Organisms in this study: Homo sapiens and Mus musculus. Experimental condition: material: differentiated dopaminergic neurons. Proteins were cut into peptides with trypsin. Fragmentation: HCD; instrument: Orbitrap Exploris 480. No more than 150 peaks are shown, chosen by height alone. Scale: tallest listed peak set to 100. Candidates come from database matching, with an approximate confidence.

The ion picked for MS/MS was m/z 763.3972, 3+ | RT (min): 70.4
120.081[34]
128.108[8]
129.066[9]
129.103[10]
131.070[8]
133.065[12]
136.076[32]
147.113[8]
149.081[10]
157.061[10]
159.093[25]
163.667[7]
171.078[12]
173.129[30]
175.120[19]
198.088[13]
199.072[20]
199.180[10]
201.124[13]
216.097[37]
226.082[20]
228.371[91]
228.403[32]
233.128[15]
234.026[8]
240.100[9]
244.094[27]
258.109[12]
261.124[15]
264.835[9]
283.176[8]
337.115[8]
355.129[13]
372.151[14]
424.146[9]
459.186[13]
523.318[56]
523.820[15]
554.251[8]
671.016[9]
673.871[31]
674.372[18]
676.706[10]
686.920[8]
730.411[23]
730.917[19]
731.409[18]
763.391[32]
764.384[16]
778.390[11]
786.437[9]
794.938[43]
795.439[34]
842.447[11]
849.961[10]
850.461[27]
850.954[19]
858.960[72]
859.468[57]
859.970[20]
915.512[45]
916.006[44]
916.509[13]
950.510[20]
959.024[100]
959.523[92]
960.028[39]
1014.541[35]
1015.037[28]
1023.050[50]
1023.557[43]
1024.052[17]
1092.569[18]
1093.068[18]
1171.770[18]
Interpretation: NEQSLQEIWDYVKRPNLR
Probability correct: 0.99
Also possible: none found
Modified residues: none
Chemical formula: C101H158N30O31
Calculated mass: 2287.1709 Da
Explained intensity: 69%
Cleavages seen: 9 of 17
Protein: LINE-1 retrotransposable element ORF1 protein (L1RE1, Q9UN81)
Protein positions: 142-159
Protein's organism: Homo sapiens
Ions assigned:
175.12 y1
523.32 y8^2+
673.87 y10^2+
730.41 y11^2+
794.94 y12^2+
858.96 y13^2+
915.51 y14^2+
959.02 y15^2+
1023.05 y16^2+
244.09 b2
372.15 b3
459.19 b4
849.96 y13-H2O^2+
850.46 y13-NH3^2+
950.51 y15-NH3^2+
1014.54 y16-NH3^2+
226.08 b2-H2O
355.13 b3-NH3
554.25 b5-H2O
216.10 a2
173.13 internal SL-CO
201.12 internal SL
240.10 internal EQ-H2O
258.11 internal EQ
136.08 immonium Y
159.09 immonium W
523.82 y8^2+ iso1
674.37 y10^2+ iso1
730.92 y11^2+ iso1
795.44 y12^2+ iso1
859.47 y13^2+ iso1
859.97 y13^2+ iso2
916.01 y14^2+ iso1
916.51 y14^2+ iso2
959.52 y15^2+ iso1
960.03 y15^2+ iso2
1015.04 y16-NH3^2+ iso1
1023.56 y16^2+ iso1
1024.05 y16^2+ iso2